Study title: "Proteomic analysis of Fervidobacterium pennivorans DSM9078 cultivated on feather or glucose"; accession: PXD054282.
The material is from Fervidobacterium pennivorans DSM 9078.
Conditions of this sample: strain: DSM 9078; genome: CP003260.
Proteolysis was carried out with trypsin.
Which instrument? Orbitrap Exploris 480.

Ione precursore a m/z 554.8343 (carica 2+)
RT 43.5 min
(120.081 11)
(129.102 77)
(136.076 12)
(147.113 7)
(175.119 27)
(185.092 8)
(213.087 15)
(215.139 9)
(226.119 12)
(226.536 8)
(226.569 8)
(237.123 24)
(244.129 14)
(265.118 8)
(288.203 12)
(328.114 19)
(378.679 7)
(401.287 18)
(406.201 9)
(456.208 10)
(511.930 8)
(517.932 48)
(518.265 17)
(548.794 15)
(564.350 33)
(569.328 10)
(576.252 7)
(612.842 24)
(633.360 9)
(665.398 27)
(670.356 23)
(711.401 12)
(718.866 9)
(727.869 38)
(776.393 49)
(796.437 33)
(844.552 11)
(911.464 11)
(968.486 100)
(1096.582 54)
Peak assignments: 129.102: y1-H2O, 237.123: a2, 136.076: immonium Y, 844.552: y7, 265.118: b2, 147.113: y1
ID: TYIEKLITK
Confidence: fairly confident, 90%
Modified residues: none; Formula: C52H89N11O15; Precursor error: +0.1 ppm; Explained intensity: 16%; Bonds covered: 2 of 8; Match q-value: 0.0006; Protein's organism: Fervidobacterium pennivorans; Precursor neutral mass: 1107.654 Da; Stretches of unproven order: T1-Y2, I3-T8
Probable co-eluting peptide: IPDDKKGDMTYILR, charge 3, m/z 555.63; its peaks: 175.119: y1, 288.203: y2, 401.287: y3, 564.350: y4, 665.398: y5, 796.437: y6, 911.464: y7, 968.486: y8, 1096.582: y9